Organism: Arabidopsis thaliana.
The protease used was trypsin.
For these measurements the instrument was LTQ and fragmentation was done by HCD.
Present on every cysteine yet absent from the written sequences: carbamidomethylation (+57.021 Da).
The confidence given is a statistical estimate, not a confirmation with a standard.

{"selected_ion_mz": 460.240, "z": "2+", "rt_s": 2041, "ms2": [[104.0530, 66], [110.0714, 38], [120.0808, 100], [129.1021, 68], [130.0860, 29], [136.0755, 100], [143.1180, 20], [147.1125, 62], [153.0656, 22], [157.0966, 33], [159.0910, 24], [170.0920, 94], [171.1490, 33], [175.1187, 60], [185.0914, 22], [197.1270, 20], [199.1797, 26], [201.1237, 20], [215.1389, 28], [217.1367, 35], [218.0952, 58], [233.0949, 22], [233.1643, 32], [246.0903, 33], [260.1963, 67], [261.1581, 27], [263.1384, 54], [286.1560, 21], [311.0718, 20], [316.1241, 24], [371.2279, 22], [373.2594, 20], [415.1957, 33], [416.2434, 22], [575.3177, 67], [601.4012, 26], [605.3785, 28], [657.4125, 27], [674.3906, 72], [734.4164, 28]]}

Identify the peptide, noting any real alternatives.
NMVWEIK, strong, 95%

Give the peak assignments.
104.0530 → immonium M
129.1021 → y1-H2O+
130.0860 → y1-NH3+
147.1125 → y1+
159.0910 → immonium W
218.0952 → a2+
246.0903 → b2+
260.1963 → y2+
371.2279 → y3-H2O+
415.1957 → internal VWE
575.3177 → y4+
674.3906 → y5+